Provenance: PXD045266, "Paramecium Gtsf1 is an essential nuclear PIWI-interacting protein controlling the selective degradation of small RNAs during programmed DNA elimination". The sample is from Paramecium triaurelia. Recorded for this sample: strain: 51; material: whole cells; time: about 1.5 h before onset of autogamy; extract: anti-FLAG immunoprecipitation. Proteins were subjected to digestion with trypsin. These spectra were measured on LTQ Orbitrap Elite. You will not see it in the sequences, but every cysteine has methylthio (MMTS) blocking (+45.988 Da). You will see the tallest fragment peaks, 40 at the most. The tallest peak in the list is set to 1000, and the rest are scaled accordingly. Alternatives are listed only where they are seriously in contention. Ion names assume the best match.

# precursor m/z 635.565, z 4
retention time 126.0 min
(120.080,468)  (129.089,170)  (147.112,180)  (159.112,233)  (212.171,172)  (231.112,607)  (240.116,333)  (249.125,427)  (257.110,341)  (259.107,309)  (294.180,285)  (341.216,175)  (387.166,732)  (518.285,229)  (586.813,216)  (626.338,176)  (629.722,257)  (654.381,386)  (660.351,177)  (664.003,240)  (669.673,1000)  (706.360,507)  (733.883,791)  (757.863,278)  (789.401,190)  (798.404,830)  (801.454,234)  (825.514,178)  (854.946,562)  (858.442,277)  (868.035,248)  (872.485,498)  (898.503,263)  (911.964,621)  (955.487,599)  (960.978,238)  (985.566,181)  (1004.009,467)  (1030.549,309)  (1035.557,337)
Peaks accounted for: y(1)+ +K at 147.112; y(2)+ +F at 294.180; y(7)+ at 898.503; y(8)+ +H at 1035.557; y(8)++ at 518.285; y(9)++ +H at 586.813; y(10)++ +F at 660.351; y(11)++ +F at 733.883; y(12)++ +E at 798.404; y(13)++ +L at 854.946; y(14)++ +N at 911.964; y(15)++ +S at 955.487; y(16)++ +P at 1004.009; y(16)+++ at 669.673; y(12)-H2O++ at 789.401; b(2)-H2O+ at 259.107; b(3)-H2O+ at 387.166; a(2)+ at 249.125; imm(F) at 120.080
What it could be: {"EFQQPSNLEFFHHYLTNIFK": "99%"}
PTMs: none | Monoisotopic mass: 2538.2332 Da | Backbone bonds with an ion: 12 of 19 | Measured neutral mass: 2538.231 Da | Residues whose order the peaks leave open: E1-Q4, Y14-I18